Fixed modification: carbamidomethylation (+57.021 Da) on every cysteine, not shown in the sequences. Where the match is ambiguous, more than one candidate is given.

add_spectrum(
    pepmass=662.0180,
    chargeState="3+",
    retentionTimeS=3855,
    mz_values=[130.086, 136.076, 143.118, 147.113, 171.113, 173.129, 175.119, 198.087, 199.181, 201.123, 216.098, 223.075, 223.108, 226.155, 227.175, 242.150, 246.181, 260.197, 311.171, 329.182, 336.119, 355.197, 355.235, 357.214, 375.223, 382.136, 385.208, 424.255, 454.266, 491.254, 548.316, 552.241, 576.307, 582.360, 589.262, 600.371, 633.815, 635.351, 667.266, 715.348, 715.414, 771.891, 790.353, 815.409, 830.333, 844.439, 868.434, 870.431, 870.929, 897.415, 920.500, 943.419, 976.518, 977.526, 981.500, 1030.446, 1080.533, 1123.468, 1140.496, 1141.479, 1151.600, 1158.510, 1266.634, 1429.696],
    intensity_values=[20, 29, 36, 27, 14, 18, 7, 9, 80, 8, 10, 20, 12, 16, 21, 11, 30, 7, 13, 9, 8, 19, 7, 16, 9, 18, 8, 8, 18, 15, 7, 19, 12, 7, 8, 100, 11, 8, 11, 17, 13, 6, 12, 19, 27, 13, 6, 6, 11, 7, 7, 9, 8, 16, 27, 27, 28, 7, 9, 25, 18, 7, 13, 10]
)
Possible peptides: {"LLQSIYDGLHEDPKEVK": 0.99}
Mods: none; Formula: C89H142N22O29; Organism: Cajanus cajan; Measured neutral mass: 1983.032 Da
Matched peaks:
- y1, 147.113
- y2, 246.181
- y3, 375.223
- y5, 600.371
- y7, 844.439
- y8, 981.500
- y8 2+, 491.254
- y10, 1151.600
- y10 2+, 576.307
- y11, 1266.634
- y11 2+, 633.815
- y12, 1429.696
- y12 2+, 715.348
- y13 2+, 771.891
- y14 2+, 815.409
- b2, 227.175
- b3, 355.235
- y1-NH3, 130.086
- y3-H2O, 357.214
- y5-H2O, 582.360
- y15-H2O 2+, 870.431
- y15-NH3 2+, 870.929
- b4-H2O, 424.255
- a2, 199.181
- int(GL-CO), 143.118
- int(GL), 171.113
- int(SI-CO), 173.129
- int(QS-H2O), 198.087
- int(SI), 201.123
- int(QS), 216.098
- int(PK), 226.155
- int(LQ), 242.150
- int(LQS-H2O), 311.171
- int(LQS), 329.182
- int(YDG), 336.119
- int(PKE), 355.197
- int(HED), 382.136
- int(PKEV), 454.266
- immonium Y, 136.076

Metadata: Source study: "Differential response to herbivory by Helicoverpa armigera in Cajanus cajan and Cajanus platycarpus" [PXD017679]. The sample comes from Cajanus cajan. The sample was digested using trypsin. The peptides were measured on Q Exactive HF.